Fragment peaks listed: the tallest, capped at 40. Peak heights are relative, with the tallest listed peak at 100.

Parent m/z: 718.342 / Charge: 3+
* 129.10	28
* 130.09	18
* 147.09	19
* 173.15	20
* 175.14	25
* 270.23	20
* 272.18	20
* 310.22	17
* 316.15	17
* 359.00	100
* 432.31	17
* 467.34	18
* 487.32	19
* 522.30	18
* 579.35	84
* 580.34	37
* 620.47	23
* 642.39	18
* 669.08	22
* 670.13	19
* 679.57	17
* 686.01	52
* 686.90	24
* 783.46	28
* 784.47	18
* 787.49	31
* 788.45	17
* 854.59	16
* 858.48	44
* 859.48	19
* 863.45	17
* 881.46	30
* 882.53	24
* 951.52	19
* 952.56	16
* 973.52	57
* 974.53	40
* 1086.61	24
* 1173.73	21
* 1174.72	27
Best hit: RIS[Phospho]QTSQVSIDAAHGYSPR - low, 55%; else RISQT[Phospho]SQVSIDAAHGYSPR - very low, 25%; else RISQTS[Phospho]QVSIDAAHGYSPR - very low, 15%
These differ only in where the modification sits.
Protein match: Ryanodine receptor 2 (Ryr2, E9Q401) | Protein positions: 2805-2823 | Species: Mus musculus | Measured neutral mass: 2152.004 Da
Peak annotations for the first candidate:
* 129.10	28 <a1>
* 130.09	18 <unknown>
* 147.09	19 <unknown>
* 173.15	20 <unknown>
* 175.14	25 <y1>
* 270.23	20 <b2>
* 272.18	20 <y2>
* 310.22	17 <unknown>
* 316.15	17 <unknown>
* 359.00	100 <y6(2+)>
* 432.31	17 <unknown>
* 467.34	18 <b4-H3PO4>
* 487.32	19 <y9(2+)>
* 522.30	18 <y4>
* 579.35	84 <y5>
* 580.34	37 <y5+i>
* 620.47	23 <unknown>
* 642.39	18 <unknown>
* 669.08	22 <unknown>
* 670.13	19 <unknown>
* 679.57	17 <unknown>
* 686.01	52 <p-H3PO4(3+)>
* 686.90	24 <unknown>
* 783.46	28 <b7-H3PO4>
* 784.47	18 <b7-H3PO4+i>
* 787.49	31 <y7>
* 788.45	17 <y7+i>
* 854.59	16 <unknown>
* 858.48	44 <y8>
* 859.48	19 <y8+i>
* 863.45	17 <b7-H2O>
* 881.46	30 <b7>
* 882.53	24 <unknown>
* 951.52	19 <unknown>
* 952.56	16 <unknown>
* 973.52	57 <y9>
* 974.53	40 <y9+i>
* 1086.61	24 <y10>
* 1173.73	21 <y11>
* 1174.72	27 <unknown>

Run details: The analysed material came from Mus musculus. The mass spectrometer used for acquisition was Orbitrap Fusion Lumos. Expect fragment mass errors of up to 0.5 m/z.